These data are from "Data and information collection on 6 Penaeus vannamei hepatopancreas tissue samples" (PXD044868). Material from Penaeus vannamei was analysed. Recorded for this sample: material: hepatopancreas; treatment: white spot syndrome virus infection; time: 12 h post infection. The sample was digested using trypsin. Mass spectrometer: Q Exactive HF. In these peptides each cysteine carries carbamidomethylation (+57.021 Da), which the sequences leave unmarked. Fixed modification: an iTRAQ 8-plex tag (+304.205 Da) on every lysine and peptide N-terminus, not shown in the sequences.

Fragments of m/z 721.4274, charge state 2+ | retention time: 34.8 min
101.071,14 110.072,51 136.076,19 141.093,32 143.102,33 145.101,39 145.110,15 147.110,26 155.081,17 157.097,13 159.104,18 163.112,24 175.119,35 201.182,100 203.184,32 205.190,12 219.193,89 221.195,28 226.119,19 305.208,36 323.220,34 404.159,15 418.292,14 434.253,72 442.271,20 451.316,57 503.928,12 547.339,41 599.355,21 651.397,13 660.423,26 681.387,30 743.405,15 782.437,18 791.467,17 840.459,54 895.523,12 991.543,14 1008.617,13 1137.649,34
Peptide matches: {"EIIMAEK": "98%"}
Modifications: only the fixed ones
Chemical formula: C50[13C]14H112N14[15N]2O18S
Precursor mass error: -4.8 ppm
Peak identities: 434.253 (b1+); 451.316 (y1+); 547.339 (b2+); 651.397 (y3+); 660.423 (b3+); 782.437 (y4+); 791.467 (b4+); 895.523 (y5+); 991.543 (b6+); 1008.617 (y6+)